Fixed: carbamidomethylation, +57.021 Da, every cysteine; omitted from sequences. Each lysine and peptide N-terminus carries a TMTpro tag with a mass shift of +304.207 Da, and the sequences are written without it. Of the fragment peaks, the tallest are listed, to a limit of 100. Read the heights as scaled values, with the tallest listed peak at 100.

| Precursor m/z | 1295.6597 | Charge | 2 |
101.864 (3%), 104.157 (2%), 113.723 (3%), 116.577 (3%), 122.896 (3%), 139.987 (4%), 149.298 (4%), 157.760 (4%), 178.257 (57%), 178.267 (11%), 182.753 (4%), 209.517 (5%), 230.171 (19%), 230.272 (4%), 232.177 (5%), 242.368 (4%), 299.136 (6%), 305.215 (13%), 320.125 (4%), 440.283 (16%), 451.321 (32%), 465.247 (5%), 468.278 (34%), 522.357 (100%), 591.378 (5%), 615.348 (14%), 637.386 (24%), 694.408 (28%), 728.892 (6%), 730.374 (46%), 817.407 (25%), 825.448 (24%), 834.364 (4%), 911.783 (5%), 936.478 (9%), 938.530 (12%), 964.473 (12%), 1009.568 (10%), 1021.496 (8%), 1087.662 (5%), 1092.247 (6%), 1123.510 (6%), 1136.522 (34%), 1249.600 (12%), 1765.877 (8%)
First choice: YFDSFGDLSSASAIMGN[Deamidated]AK, firm
Modifications: deamidation on N17
Monoisotopic mass: 2589.2918 Da
Mass error: +5.0 ppm
Explained intensity: 72%
Bonds covered: 15 of 18
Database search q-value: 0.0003
Precursor neutral mass: 2589.305 Da
Order not fixed by the main ion series: S9-S12
Interpreted peaks: 522.357 y2+, 730.374 b3+, 468.278 b1+, 1136.522 b7+, 451.321 y1+, 694.408 y4+, 817.407 b4+, 825.448 y5+, 637.386 y3+, 440.283 a1+, 615.348 b2+, 305.215 cleaved tag, 964.473 b5+, 1249.600 b8+, 938.530 y6+, 1009.568 y7+, 936.478 a5+, 1021.496 b6+, 1765.877 b14+, 320.125 int FGD

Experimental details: Sample origin: Mus musculus. Sample details: material: heart. Proteins were proteolysed with trypsin. Acquisition: HCD on Orbitrap Fusion Lumos.